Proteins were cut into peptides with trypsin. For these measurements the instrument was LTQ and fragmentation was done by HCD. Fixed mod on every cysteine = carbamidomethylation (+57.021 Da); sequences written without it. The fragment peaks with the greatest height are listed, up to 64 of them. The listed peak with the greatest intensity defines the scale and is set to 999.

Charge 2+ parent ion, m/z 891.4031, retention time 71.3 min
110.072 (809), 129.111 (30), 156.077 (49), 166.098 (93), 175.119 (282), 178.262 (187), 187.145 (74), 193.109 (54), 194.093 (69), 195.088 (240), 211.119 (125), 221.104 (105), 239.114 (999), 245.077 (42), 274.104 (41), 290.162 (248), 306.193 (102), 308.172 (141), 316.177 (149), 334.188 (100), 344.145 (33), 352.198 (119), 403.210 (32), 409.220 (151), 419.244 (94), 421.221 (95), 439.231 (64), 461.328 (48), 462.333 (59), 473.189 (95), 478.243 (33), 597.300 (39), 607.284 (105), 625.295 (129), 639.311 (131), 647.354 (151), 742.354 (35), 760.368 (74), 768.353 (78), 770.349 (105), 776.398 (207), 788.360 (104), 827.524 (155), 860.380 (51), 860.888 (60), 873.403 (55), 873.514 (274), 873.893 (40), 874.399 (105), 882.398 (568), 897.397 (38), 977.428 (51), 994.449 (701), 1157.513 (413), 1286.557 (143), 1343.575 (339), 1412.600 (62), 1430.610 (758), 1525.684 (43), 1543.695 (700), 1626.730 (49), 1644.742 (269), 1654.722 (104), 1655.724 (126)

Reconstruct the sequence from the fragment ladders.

The uncharged mass of the precursor at m/z 891.4031 (2+) is 1780.792 Da.

y ions: C-terminus first, starting mass water plus a proton (19.018):
y1 175.119: +156.101 = R
y3 409.220: +234.101 = possibly A + Y, or F + S, or H + P (order not shown)
y5 639.311: +230.091 = possibly E + T, or M + V (order not shown)
y6 768.353: +129.042 = E
y7 897.397: +129.044 = E
y8 994.449: +97.052 = P
y9 1157.513: +163.064 = Y
y10 1286.557: +129.044 = E
y11 1343.575: +57.018 = G
y12 1430.610: +87.035 = S
y13 1543.695: +113.085 = L/I
y14 1644.742: +101.047 = T
Beyond the last y ion, up to the whole peptide (MH+): 137.06 = H

With a proton (1.007) as the starting point, the b ladder from the N-terminus reads:
b2 239.114: +238.107 = possibly H + T (order not shown)
b3 352.198: +113.084 = L/I
b4 439.231: +87.033 = S
b ion 625.295: +186.064 = possibly W, or A + D, or E + G (order not shown)
b ion 788.360: +163.065 = Y

What the steps support is HTLSGEYPEE[230.091 Da][234.101 Da]R; they leave the rest open. Mass does not tell L from I, so L stands for either.

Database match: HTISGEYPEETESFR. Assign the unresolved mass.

230.091 = TE (calculated 230.090)
234.101 = SF (calculated 234.100)
Its calculated mass is 1780.790 Da, and the precursor gives 1780.792.

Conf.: 99%
Fragment matches:
| m/z | ion |
|---|---|
| 175.12 | y1 |
| 409.22 | y3 |
| 639.31 | y5 |
| 768.35 | y6 |
| 897.40 | y7 |
| 994.45 | y8 |
| 1157.51 | y9 |
| 1286.56 | y10 |
| 1343.58 | y11 |
| 1430.61 | y12 |
| 1543.70 | y13 |
| 1644.74 | y14 |
| 239.11 | b2 |
| 352.20 | b3 |
| 439.23 | b4 |
| 625.30 | b6 |
| 788.36 | b7 |
| 977.43 | y8-NH3 |
| 1412.60 | y12-H2O |
| 1525.68 | y13-H2O |
| 1626.73 | y14-H2O |
| 221.10 | b2-H2O |
| 334.19 | b3-H2O |
| 421.22 | b4-H2O |
| 478.24 | b5-H2O |
| 607.28 | b6-H2O |
| 770.35 | b7-H2O |
| 211.12 | a2 |
| 597.30 | a6 |
| 760.37 | a7 |
| 882.40 | prec-H2O^2+ |
| 274.10 | internal SGE |
| 110.07 | imm(H) |